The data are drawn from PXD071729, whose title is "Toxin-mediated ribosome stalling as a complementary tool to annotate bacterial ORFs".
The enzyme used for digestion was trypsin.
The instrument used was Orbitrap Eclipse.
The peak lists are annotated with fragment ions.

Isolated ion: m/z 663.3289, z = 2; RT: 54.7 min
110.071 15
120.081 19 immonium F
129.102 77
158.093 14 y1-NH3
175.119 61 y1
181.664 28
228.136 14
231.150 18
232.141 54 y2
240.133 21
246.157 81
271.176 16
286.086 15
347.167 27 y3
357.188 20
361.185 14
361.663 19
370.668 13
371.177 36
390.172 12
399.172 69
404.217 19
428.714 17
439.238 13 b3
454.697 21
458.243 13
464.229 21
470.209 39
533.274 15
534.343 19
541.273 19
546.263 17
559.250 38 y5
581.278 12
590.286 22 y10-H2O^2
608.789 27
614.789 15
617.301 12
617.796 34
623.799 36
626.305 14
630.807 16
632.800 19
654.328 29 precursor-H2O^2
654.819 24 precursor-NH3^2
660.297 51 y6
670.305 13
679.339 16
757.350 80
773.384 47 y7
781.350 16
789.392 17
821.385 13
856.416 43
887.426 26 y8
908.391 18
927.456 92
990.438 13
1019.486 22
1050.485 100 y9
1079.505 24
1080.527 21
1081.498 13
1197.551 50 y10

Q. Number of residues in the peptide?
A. A total of 11 residues.

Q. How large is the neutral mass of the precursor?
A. 1324.643 Da, i.e. (m/z − 1.00728) × 2.

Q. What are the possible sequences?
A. KFYNLTPDDGR (high)

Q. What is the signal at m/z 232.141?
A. The annotation at m/z 232.141 is y2, which stands for the last 2 residues (GR), charge 1+.

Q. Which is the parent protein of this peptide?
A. Cyclopropane mycolic acid synthase 2 (cmaA2, P9WPB5), residues 168 to 178.